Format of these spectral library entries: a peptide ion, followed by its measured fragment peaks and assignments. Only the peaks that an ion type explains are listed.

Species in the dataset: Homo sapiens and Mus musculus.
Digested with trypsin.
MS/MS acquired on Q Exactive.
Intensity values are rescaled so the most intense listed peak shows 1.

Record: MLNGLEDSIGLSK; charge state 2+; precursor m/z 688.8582
102.055, 0.04 = E immonium
104.053, 0.33 = M immonium
129.102, 0.13 = y1-18
130.086, 0.04 = y1-17
143.118, 0.04 = int(GL-28)
147.113, 0.09 = y1
171.112, 0.03 = int(GL)
172.072, 0.08 = int(NG)
200.139, 0.03 = int(LN-28)
201.124, 0.03 = int(SI)
215.139, 0.06 = int(LE-28)
216.134, 0.03 = y2-18
217.137, 1.00 = a2
228.134, 0.07 = int(LN)
234.145, 0.18 = y2
243.133, 0.03 = int(LE)
245.132, 0.29 = b2
285.156, 0.16 = int(LNG)
347.228, 0.05 = y3
359.174, 0.06 = b3
373.171, 0.02 = int(DSIG)
404.250, 0.22 = y4
416.195, 0.07 = b4
517.334, 0.07 = y5
604.366, 0.12 = y6
719.394, 0.16 = y7
830.423, 0.06 = y8-18
848.436, 0.34 = y8
961.525, 0.09 = y9
1018.541, 0.24 = y10
1115.561, 0.09 = y11-17
1132.584, 0.36 = y11
1228.637, 0.03 = y12-17
1245.664, 0.04 = y12
Probability correct: 0.99

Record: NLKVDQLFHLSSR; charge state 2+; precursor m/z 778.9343
110.072, 0.45 = H immonium
120.081, 0.28 = F immonium
173.128, 0.08 = int(LS-28)
175.119, 0.36 = y1
183.113, 0.14 = int(LS-18)
200.139, 0.86 = a2
201.123, 0.13 = int(LS)
228.134, 0.35 = b2
242.186, 0.09 = int(LK)
262.151, 0.16 = y2
339.200, 0.12 = b3-17
343.198, 0.10 = int(KVD)
349.183, 0.25 = y3
356.227, 0.12 = b3
438.273, 0.08 = b4-17
455.298, 0.41 = b4
462.268, 0.23 = y4
570.328, 0.12 = b5
599.327, 0.28 = y5
601.319, 0.11 = y10^2
665.367, 0.77 = y11^2
721.909, 0.10 = y12^2
746.395, 0.40 = y6
770.422, 0.40 = precursor-17^2
859.477, 0.25 = y7
987.540, 0.39 = y8
1102.562, 0.97 = y9
1201.633, 1.00 = y10
1329.727, 0.30 = y11
Probability correct: 0.99

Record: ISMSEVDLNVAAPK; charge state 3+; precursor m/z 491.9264
102.055, 0.14 = E immonium
104.053, 0.31 = M immonium
129.102, 0.33 = y1-18
130.086, 0.10 = y1-17
143.081, 0.09 = int(AA)
147.113, 0.27 = y1
173.128, 0.41 = a2
183.113, 0.10 = b2-18
186.124, 0.09 = int(NV-28)
191.084, 0.11 = int(SM-28)
201.123, 0.42 = b2
214.118, 0.11 = int(NV)
217.081, 0.17 = int(SE)
219.079, 0.11 = int(SM)
226.155, 0.15 = y2-18
228.134, 0.13 = int(LN)
244.165, 1.00 = y2
285.155, 0.12 = int(NVA)
314.152, 0.09 = b3-18
315.202, 0.31 = y3
316.150, 0.07 = int(SEV)
386.239, 0.50 = y4
435.156, 0.10 = int(SMSE)
485.307, 0.21 = y5
530.225, 0.12 = b5-18
548.236, 0.12 = b5
582.328, 0.19 = y6-17
599.351, 0.39 = y6
712.436, 0.11 = y7
734.336, 0.08 = a7
762.332, 0.17 = b7
810.430, 0.07 = y8-17
827.462, 0.18 = y8
Probability correct: 0.99

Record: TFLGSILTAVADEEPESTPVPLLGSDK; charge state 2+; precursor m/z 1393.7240
221.128, 0.05 = a2
249.123, 0.07 = b2
349.172, 0.06 = y3
362.209, 0.04 = b3
406.193, 0.26 = y4
419.229, 0.04 = b4
468.280, 0.03 = int(PLLGS)
488.249, 0.12 = b5-18
506.259, 0.06 = b5
519.278, 0.18 = y5
591.352, 0.05 = a6
601.334, 0.22 = b6-18
611.304, 0.03 = int(PESTPV)
619.346, 0.10 = b6
711.405, 0.06 = y7-18
714.419, 0.14 = b7-18
729.414, 1.00 = y7
732.432, 0.07 = b7
815.467, 0.09 = b8-18
833.480, 0.06 = b8
886.504, 0.18 = b9-18
904.515, 0.07 = b9
925.535, 0.52 = y9
985.573, 0.11 = b10-18
1003.583, 0.07 = b10
1026.583, 0.11 = y10
1074.616, 0.03 = b11
1113.623, 0.09 = y11
1321.699, 0.04 = y13-18
1339.711, 0.60 = y13
1447.720, 0.03 = b14
1468.759, 0.10 = y14
1579.784, 0.03 = y15-18
1597.799, 0.10 = y15
1712.825, 0.16 = y16
1713.825, 0.19 = y16+i
1765.856, 0.03 = y17-18
1783.861, 0.32 = y17
1882.935, 0.16 = y18
2055.028, 0.11 = y20
2168.093, 0.06 = y21
Probability correct: 0.99

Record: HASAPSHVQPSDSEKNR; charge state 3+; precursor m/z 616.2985
175.119, 0.09 = y1
181.108, 0.16 = a2
209.104, 0.54 = b2
335.657, 0.19 = b7-18^2
344.662, 0.68 = b7^2
394.195, 0.31 = b8^2
417.253, 0.06 = y3
449.220, 0.09 = b9-18^2
458.226, 0.40 = b9^2
466.727, 0.14 = y8^2
521.752, 0.08 = y9-18^2
522.245, 0.15 = y9-17^2
533.242, 0.07 = b6-18
551.257, 0.12 = b6
610.301, 0.08 = precursor-18^3
610.628, 0.12 = precursor-17^3
633.334, 0.13 = y5
688.316, 0.09 = b7
740.858, 0.12 = y13^2
741.363, 0.14 = y13^2+i
776.386, 0.06 = y14^2
787.376, 0.07 = b8
819.897, 0.28 = y15^2
855.423, 0.22 = y16^2
855.924, 0.25 = y16^2+i
932.443, 1.00 = y8
1043.465, 0.14 = y9-17
1060.511, 0.24 = y9
1159.575, 0.13 = y10
Probability correct: 0.99